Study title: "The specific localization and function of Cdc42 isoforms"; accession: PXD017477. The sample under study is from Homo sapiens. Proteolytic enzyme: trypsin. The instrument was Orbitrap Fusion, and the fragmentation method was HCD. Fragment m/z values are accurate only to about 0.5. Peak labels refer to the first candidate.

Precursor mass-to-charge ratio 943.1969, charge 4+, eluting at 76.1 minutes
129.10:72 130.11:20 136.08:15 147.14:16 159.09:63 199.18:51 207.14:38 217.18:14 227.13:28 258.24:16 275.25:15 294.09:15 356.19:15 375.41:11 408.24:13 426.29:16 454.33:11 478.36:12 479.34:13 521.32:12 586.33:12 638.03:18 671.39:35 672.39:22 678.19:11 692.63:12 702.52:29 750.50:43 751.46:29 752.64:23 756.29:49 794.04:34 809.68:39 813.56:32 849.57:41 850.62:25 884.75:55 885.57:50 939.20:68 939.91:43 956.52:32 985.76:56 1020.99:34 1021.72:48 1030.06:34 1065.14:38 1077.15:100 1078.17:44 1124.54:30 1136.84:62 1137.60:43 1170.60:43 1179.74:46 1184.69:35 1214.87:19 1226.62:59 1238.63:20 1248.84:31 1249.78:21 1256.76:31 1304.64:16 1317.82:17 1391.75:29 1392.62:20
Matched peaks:
  129.10 y_1-18
  147.14 y_1
  207.14 a_2
  217.18 b_2-18
  294.09 y_2
  408.24 y_3
  478.36 b_4
  479.34 y_4
  638.03 b_11(2+)
  678.19 y_6-17
  702.52 b_12(2+)
  756.29 y_21(3+) or b_20(3+)
  794.04 b_21(3+)
  809.68 b_14(2+)
  956.52 y_9
  1065.14 b_19(2+)
  1077.15 y_20(2+)
  1124.54 b_20-18(2+) or y_21-18(2+)
  1136.84 y_31(3+)
  1248.84 y_23(2+)
  1304.64 y_12
  1391.75 y_13
  1392.62 y_13 iso1
Interpretation: SFKDNDFGILHETLPEEVGHLSFNSSSSSEANFK (prob. 0.99)
Mass error: +1.1 ppm
Share of listed intensity explained: 36%
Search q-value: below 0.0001
Species: Homo sapiens
Precursor neutral mass: 3768.758 Da
Order not fixed by the main ion series: S1-K3, N5-H11, T13-L14, P15-G19, H20-L21, F23-S25, S26-E30